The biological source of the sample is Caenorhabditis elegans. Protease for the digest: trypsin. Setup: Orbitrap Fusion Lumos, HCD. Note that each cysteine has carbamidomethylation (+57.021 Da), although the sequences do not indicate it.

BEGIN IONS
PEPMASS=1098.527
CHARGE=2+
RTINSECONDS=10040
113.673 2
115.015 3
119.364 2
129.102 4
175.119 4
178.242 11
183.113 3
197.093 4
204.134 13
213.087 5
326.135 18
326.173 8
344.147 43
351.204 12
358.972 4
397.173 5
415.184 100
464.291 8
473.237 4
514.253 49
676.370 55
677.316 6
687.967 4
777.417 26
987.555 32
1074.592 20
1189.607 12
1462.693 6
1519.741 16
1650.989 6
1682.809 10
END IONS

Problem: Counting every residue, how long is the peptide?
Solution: Number of residues: 20.

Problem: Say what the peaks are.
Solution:
m/z 204.134: y2
m/z 351.204: y3
m/z 464.291: y4
m/z 676.370: y6
m/z 777.417: y7
m/z 987.555: y9
m/z 1074.592: y10
m/z 1189.607: y11
m/z 1519.741: y14
m/z 1682.809: y15
m/z 344.147: b3
m/z 415.184: b4
m/z 514.253: b5
m/z 677.316: b6
m/z 129.102: y1-H2O
m/z 197.093: b2-H2O
m/z 326.135: b3-H2O
m/z 397.173: b4-H2O
m/z 213.087: int(PD)
m/z 326.173: int(PDL)

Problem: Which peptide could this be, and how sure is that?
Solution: (ac)-ATEAVYGSWDSPITPDLFGK
Confidence: 0.99
Alternatives: n/a